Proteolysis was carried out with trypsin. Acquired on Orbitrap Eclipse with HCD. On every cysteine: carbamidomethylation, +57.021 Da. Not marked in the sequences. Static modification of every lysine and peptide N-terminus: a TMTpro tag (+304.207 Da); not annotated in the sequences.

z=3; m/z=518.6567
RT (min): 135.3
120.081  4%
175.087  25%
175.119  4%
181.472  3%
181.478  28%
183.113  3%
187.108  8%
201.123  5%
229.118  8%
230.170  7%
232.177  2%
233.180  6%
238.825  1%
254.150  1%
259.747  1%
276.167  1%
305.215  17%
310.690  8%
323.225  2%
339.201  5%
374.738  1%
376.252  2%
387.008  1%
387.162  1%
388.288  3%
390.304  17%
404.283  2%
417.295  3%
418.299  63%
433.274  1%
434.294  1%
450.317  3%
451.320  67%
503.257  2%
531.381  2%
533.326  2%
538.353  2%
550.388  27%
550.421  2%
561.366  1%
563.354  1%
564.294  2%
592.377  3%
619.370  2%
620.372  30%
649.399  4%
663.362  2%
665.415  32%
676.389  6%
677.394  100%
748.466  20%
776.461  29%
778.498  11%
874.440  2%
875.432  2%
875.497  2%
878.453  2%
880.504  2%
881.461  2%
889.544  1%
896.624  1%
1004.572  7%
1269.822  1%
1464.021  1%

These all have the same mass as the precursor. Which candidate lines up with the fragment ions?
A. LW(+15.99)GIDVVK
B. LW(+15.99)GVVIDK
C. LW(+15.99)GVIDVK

LW(+15.99)GVIDVK, candidate C. For the b and y ions, the match counts are 6 for A, 6 for B and 10 for C.

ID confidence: 90%
What each peak is: b(3)+ at 677.394; y(1)+ at 451.320; b(1)+ at 418.299; y(3)+ at 665.415; b(2)+ at 620.372; b(4)+ at 776.461; y(2)+ at 550.388; a(4)+ at 748.466; a(1)+ at 390.304; whole tag at 305.215; y(4)+ at 778.498; internal-ID at 229.118; b(6)+ at 1004.572; internal-ID-CO at 201.123; a(3)+ at 649.399; a(2)+ at 592.377; b(5)+ at 889.544; y(1)-NH3+ at 434.294